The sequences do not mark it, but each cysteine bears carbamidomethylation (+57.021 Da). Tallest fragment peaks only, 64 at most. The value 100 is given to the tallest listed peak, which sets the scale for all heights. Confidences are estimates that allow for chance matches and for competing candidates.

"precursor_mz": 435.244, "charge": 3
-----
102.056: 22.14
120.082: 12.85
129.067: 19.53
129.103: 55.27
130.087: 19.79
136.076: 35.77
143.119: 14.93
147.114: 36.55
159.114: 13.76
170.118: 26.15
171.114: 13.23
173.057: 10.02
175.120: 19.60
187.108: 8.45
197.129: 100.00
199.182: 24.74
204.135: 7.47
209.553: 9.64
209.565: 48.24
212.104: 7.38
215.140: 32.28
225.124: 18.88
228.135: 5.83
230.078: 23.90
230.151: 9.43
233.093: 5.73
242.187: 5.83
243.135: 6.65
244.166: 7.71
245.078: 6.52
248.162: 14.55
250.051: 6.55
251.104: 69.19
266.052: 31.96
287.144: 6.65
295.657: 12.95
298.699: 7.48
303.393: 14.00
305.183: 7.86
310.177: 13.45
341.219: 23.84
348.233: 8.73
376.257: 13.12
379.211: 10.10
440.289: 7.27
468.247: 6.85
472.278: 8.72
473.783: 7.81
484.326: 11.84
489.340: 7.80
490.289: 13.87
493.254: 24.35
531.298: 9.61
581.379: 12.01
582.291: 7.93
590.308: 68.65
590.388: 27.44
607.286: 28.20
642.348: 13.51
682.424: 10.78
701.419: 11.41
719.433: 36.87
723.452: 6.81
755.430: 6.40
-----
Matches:
1. EIDGGLETIKTK | confident
Mods: none | Elemental formula: C56H98N14O21 | Explained intensity: 31% | Organism: Drosophila melanogaster | Observed mass: 1302.710 Da | Order not fixed by the main ion series: E1-I2, G4-L6
Explained peaks:
- 129.103: y1-H2O
- 719.433: y6
- 147.114: y1
- 215.140: a2
- 590.388: y5
- 230.078: DGG internal
- 102.056: a1
- 130.087: y1-NH3
- 225.124: b2-H2O
- 248.162: y2
- 376.257: y3
- 701.419: y6-H2O
- 531.298: y10++
- 230.151: y2-H2O
- 472.278: ETIK internal
- 473.783: y9++
- 489.340: y4
- 243.135: b2
- 228.135: GGL internal
Likely also present: SRFTDINYTGK, charge 3, m/z 434.56; its peaks: y2 204.135, y3 305.183, y4 468.247, y5 582.291, b5 607.286

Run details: Taxonomy: Drosophila melanogaster. The study maps mitochondrial protein methylation in Drosophila larvae using stable isotope labelling of amino acids in flies (methyl-SILAF) on holidic food. These runs appear to test whether folate species contribute methyl groups to proteins: larvae were fed heavy-labelled serine and total lysates were compared with a background run. The proteins had been digested by trypsin. Dissociation method: HCD.